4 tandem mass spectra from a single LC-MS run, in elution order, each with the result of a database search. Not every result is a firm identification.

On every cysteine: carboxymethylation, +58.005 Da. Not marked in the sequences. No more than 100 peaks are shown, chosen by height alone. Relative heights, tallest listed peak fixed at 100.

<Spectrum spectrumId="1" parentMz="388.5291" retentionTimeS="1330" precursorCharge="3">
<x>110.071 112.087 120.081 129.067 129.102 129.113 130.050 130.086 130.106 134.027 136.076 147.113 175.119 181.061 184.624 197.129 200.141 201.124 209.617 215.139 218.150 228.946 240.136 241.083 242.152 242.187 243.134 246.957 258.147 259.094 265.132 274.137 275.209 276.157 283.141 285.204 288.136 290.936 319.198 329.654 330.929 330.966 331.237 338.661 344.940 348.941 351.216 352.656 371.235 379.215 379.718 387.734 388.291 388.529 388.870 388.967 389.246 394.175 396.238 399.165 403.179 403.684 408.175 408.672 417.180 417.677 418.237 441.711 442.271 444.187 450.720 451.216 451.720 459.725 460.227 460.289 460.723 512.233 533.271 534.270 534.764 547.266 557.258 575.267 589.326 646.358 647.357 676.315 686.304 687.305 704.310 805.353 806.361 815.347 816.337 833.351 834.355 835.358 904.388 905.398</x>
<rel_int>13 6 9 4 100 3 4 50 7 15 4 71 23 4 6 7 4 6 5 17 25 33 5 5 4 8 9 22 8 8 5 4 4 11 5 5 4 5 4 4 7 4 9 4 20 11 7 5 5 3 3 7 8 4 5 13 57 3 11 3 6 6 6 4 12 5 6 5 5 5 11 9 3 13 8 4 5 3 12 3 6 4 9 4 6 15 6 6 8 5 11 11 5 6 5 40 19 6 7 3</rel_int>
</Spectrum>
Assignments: 147.113 -> y1 +K | 218.150 -> y2 +A | 331.237 -> y3 +I | 460.289 -> y4 +E | 589.326 -> y5 +E | 285.204 -> b2 +RK | 575.267 -> b4 +CE | 288.136 -> b4²⁺ | 704.310 -> b5 +E | 352.656 -> b5²⁺ | 833.351 -> b6 +E | 417.180 -> b6²⁺ | 129.102 -> y1-H2O | 130.086 -> y1-NH3 | 200.141 -> y2-H2O | 201.124 -> y2-NH3 | 442.271 -> y4-H2O | 557.258 -> b4-H2O | 686.304 -> b5-H2O | 815.347 -> b6-H2O | 816.337 -> b6-NH3 | 408.175 -> b6-H2O²⁺ | 408.672 -> b6-NH3²⁺ | 129.113 -> a1 | 547.266 -> a4 | 676.315 -> a5 | 805.353 -> a6 | 388.529 -> prec³⁺ | 112.087 -> imm R-NH3 | 687.305 -> b5-H2O isotope | 806.361 -> a6 isotope | 834.355 -> b6 isotope | 835.358 -> b6 2nd isotope
Shortlist:
1. RKCEEEIAK: very strong

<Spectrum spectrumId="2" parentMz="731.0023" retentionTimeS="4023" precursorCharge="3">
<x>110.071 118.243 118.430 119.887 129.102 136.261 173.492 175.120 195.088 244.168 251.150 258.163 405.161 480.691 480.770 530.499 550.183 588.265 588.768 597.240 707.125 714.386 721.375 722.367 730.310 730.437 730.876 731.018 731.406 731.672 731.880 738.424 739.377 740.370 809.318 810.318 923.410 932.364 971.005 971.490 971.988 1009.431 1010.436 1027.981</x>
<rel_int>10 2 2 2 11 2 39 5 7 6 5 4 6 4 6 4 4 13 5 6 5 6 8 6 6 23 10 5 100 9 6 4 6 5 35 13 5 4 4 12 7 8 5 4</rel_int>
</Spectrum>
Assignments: 175.120 -> y1 +R | 597.240 -> y5 | 809.318 -> y7 +PD | 405.161 -> y7²⁺ | 1009.431 -> y9 +SL | 195.088 -> b2 +HG | 739.377 -> b8 | 740.370 -> b15²⁺ | 721.375 -> b8-H2O | 110.071 -> imm H | 810.318 -> y7 isotope | 1010.436 -> y9 isotope
Shortlist:
1. HGSLGSSIKDEASLPDCSSSR: strong

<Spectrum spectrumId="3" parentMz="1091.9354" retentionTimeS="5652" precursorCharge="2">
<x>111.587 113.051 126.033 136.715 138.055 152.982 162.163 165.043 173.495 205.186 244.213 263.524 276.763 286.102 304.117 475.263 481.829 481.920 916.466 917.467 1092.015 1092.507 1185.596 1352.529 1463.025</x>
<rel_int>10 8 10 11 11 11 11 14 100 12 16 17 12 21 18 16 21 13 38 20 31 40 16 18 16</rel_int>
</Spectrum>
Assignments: 475.263 -> y4 | 916.466 -> y8 | 304.117 -> b3 +SSE | 286.102 -> b3-H2O | 917.467 -> y8 isotope
Shortlist:
1. SSEVCADCSGPDPSWASVNR: weak

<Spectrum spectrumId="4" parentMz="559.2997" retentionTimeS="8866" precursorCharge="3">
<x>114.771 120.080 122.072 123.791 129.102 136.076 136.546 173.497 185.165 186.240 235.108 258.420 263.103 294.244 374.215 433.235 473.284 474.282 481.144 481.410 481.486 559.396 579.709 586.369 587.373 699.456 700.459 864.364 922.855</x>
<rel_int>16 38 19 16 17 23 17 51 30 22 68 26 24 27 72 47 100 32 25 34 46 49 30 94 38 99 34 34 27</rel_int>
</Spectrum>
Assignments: 374.215 -> y3 +AQR | 473.284 -> y4 +V | 586.369 -> y5 +L | 699.456 -> y6 +L | 263.103 -> b2 +DF | 864.364 -> b7 | 235.108 -> a2 | 120.080 -> imm F | 587.373 -> y5 isotope | 700.459 -> y6 isotope
Shortlist:
1. DFIDNQMLLLVAQR: strong

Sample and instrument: Source organism: Homo sapiens. Conditions of this sample: material: immortalized podocytes, streptavidin pulldown; treatment: BioID bait Cdc42; genotype: wild type. Proteins were digested with trypsin. Instrument = Orbitrap Fusion.